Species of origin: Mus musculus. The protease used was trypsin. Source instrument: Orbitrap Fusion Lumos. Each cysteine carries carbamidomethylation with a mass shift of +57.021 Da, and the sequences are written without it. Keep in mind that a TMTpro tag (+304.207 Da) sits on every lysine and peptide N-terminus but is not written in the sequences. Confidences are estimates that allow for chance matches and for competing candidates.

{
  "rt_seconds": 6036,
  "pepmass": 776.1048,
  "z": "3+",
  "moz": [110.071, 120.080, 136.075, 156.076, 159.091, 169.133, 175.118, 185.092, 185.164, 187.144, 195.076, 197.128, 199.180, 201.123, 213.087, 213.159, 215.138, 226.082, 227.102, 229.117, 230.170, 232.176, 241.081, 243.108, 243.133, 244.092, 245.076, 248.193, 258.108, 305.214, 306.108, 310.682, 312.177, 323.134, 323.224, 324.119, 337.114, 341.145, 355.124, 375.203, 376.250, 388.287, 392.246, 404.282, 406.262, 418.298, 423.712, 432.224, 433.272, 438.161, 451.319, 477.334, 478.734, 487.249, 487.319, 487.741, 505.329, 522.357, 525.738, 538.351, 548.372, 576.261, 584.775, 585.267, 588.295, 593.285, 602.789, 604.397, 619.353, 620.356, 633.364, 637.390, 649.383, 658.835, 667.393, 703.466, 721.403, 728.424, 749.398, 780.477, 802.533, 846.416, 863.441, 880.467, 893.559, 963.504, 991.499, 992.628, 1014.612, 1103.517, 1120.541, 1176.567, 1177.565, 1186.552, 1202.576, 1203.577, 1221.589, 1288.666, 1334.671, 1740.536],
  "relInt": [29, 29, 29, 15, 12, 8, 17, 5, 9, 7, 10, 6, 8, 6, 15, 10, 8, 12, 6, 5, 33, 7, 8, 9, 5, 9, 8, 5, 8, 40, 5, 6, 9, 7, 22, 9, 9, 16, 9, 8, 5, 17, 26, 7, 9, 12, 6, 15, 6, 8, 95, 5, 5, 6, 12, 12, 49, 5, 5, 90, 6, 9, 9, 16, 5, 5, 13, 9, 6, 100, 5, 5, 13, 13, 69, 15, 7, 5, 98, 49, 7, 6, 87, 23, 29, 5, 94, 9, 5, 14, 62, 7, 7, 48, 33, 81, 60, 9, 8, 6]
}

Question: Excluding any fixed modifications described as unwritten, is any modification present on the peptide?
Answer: Negative.

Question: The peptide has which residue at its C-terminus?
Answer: The residue is lysine (K).

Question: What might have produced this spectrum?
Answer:
#1 SLDENQETIVLLESK, probability 99%

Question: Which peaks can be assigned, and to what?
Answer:
* 185.16 = int(IV-CO)
* 187.14 = int(TI-CO)
* 197.13 = int(TI-H2O)
* 201.12 = int(LD-CO)
* 213.16 = int(IV)
* 215.14 = int(TI)
* 226.08 = int(EN-H2O)
* 229.12 = int(LD)
* 243.11 = int(NQ)
* 243.13 = int(LE)
* 244.09 = int(EN)
* 245.08 = int(DE)
* 258.11 = int(QE)
* 305.21 = whole tag
* 392.25 = b_1
* 451.32 = y_1
* 477.33 = a_2
* 487.32 = b_2-H2O
* 505.33 = b_2
* 538.35 = y_2
* 620.36 = b_3
* 649.38 = y_3-H2O
* 667.39 = y_3
* 721.40 = a_4
* 749.40 = b_4
* 780.48 = y_4
* 846.42 = b_5-NH3
* 863.44 = b_5
* 893.56 = y_5
* 963.50 = a_6
* 991.50 = b_6
* 992.63 = y_6
* 1103.52 = b_7-NH3
* 1120.54 = b_7
* 1203.58 = b_8-H2O
* 1221.59 = b_8
* 1334.67 = b_9

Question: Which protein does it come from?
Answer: Nestin (Nes, Q6P5H2), residues 841 to 855.

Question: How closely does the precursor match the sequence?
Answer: Theoretical m/z 776.1048; mass error +0.1 ppm.

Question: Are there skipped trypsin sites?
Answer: None were missed.

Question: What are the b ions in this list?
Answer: b1, b2, b3, b4, b5, b6, b7, b8 and b9.